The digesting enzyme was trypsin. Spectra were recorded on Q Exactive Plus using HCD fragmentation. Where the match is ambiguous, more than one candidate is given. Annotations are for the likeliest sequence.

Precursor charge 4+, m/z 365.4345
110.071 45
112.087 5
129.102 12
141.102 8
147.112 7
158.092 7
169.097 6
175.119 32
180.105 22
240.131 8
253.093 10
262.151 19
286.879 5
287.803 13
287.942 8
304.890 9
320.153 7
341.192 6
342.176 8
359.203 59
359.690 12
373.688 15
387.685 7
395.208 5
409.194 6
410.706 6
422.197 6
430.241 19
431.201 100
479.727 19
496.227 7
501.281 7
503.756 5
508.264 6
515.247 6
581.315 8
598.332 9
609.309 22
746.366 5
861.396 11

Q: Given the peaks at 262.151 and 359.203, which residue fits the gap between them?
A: Here the gap is 97.052, a match for proline (P) with its residue mass of 97.053.

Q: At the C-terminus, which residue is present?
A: Arginine, i.e. R.

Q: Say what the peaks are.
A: {"Imm-H": 110.071, "Imm-R-17": 112.087, "internal PA-28": 141.102, "y1-17": 158.092, "internal PA": 169.097, "y1": 175.119, "y3^2+": 180.105, "internal HD": 253.093, "y2": 262.151, "b7^3+": 287.803, "b8^3+": 320.153, "y3-18": 341.192, "y3-17": 342.176, "y3": 359.203, "b6^2+": 373.688, "b3": 409.194, "b7-18^2+": 422.197, "y4": 430.241, "b7^2+": 431.201, "b8^2+": 479.727, "b4": 496.227, "y5": 501.281, "b9^2+": 515.247, "a5": 581.315, "y6": 598.332, "b5": 609.309, "b6": 746.366, "b7": 861.396}

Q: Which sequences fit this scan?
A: RHDSLHDPAAPSR
Conf.: secure